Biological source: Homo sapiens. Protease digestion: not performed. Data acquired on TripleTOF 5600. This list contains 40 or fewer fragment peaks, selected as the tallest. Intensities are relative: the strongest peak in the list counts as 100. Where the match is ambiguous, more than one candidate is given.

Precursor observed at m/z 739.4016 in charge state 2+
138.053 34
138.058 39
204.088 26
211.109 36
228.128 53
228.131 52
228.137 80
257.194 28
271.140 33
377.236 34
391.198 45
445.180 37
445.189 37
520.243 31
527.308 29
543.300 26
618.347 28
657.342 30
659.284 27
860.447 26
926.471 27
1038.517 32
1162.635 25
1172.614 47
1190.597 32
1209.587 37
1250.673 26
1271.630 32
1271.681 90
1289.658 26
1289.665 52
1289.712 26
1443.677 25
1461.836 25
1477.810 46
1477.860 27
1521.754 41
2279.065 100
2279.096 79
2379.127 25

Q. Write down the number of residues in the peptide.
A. Its length is 13 residues.

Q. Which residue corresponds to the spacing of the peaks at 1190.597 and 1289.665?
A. A difference of 99.068 is observed; it matches valine (V), residue mass 99.068.

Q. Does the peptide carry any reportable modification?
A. No.

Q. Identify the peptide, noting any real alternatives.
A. VQYLNEIKDSVVA [99%]

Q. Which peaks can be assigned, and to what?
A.
1250.67,y11
228.14,b2
391.20,b3
618.35,b5
860.45,b7
1190.60,b10
1289.67,b11
211.11,b2-NH3
543.30,b9-H2O²⁺
1172.61,b10-H2O
1271.68,b11-H2O
1477.81,precursor
520.24,int(YLNE)

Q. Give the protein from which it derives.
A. Elongation factor 2 (EEF2, P13639), residues 669 to 681.

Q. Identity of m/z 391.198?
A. The ion at m/z 391.198 is b3, corresponding to the first 3 residues (VQY), charge 1+.